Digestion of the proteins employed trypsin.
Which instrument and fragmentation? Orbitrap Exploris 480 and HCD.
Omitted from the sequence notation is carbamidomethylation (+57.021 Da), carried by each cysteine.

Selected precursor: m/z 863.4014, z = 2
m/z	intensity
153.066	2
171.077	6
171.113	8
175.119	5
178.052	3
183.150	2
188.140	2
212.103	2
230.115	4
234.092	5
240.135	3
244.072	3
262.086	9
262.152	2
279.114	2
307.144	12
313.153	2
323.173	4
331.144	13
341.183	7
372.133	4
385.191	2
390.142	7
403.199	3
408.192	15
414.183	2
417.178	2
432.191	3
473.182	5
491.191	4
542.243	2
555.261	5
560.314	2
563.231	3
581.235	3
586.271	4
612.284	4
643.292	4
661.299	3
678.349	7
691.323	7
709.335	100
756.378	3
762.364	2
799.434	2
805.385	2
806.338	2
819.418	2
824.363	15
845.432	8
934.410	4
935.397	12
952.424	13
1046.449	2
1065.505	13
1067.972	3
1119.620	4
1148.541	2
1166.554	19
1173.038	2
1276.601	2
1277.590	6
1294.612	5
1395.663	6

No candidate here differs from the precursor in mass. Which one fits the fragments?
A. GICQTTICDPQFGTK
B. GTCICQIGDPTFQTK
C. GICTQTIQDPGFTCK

C (GICTQTIQDPGFTCK). Matched b and y ions: 8 for A, 2 for B and 15 for C.

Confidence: very strong
Ions assigned:
m/z 171.11: b2
m/z 212.10: int TQ-18
m/z 230.12: int TQ
m/z 234.09: int CT-28
m/z 262.09: int CT
m/z 307.14: y2
m/z 331.14: b3
m/z 372.13: int CTQ-18
m/z 390.14: int CTQ
m/z 403.20: int PGFT
m/z 408.19: y3
m/z 414.18: b4-18
m/z 417.18: int DPGF
m/z 432.19: b4
m/z 491.19: int CTQT
m/z 542.24: b5-18
m/z 555.26: y4
m/z 563.23: int PGFTC
m/z 612.28: y5
m/z 643.29: b6-18
m/z 661.30: b6
m/z 691.32: y6-18
m/z 709.34: y6
m/z 756.38: b7-18
m/z 824.36: y7
m/z 934.41: y8-18
m/z 935.40: y8-17
m/z 952.42: y8
m/z 1065.51: y9
m/z 1148.54: y10-18
m/z 1166.55: y10
m/z 1276.60: y11-18
m/z 1277.59: y11-17
m/z 1294.61: y11
m/z 1395.66: y12